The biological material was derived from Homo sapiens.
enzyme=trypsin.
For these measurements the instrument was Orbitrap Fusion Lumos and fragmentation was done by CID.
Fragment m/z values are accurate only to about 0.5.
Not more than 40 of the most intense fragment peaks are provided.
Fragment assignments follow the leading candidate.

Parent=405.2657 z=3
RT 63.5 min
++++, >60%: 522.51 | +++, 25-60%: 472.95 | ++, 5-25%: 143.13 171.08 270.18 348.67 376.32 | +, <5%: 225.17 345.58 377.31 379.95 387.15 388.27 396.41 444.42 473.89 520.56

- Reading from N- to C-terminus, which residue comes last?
  R (arginine).

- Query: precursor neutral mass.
  The value is 1212.775 Da, the product of (m/z − 1.00728) and 3.

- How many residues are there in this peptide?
  9 residues long.

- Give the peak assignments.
  - y5++, 444.42
- y6++ +G, 472.95
- y7++ +V, 522.51
- y7+++, 348.67
- b2 +GL, 171.08
- b3 +V, 270.18
- a2, 143.13

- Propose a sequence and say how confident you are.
  GLVGEIIK(+229.16)R
Estimated confidence: 99%

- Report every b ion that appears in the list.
  b2 and b3.

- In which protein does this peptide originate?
  Nucleoside diphosphate kinase A (NME1, P15531), residues 19 to 27; the same sequence is also encoded elsewhere (other genes: 1).